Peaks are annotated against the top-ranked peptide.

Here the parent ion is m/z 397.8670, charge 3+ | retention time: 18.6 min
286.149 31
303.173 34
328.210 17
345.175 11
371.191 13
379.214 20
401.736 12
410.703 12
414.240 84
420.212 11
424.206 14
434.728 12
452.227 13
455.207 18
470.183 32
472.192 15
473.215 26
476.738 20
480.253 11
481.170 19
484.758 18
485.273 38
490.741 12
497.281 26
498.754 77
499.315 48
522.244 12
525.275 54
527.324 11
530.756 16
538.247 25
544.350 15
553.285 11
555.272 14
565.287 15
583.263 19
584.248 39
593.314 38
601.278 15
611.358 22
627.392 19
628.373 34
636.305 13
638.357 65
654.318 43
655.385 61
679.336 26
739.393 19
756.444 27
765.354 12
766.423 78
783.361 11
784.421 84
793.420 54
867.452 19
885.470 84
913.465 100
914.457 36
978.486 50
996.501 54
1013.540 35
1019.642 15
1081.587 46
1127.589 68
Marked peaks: b2 = 286.149, b3 = 414.240, b4 = 527.324, b5 = 655.385, b6 = 784.421, b7 = 913.465, b8++ = 530.756, y4-CH4SO = 473.215, y5-CH4SO = 601.278, b5-NH3 = 638.357, b6-H2O = 766.423, b8-CH4SO = 996.501, b8-NH3++ = 522.244, a5 = 627.392, a7 = 885.470, int(LQE) = 371.191, b7 isotope = 914.457
Putative IDs:
  REKLQEEM(+15.99)L, probability 99%
Precursor error: -14.5 ppm | Bonds covered: 7 of 8 | Protein match: Vimentin (VIM, P08670) | Residues: 186-194 | Species: Homo sapiens | Observed mass: 1190.579 Da | Order not fixed by the main ion series: R1-E2

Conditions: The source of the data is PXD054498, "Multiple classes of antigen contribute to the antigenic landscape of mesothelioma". This sample is of Homo sapiens origin. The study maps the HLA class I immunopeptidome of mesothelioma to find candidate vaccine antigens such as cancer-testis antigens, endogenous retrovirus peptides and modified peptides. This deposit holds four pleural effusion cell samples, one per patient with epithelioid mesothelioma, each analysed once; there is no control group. Sample details: material: pleural effusion cells; clinical group: epithelioid malignant pleural mesothelioma; extract: HLA class I peptides (W6/32 immunoprecipitation). Protease digestion: not performed. Spectra were acquired on Bruker Daltonics timsTOF series.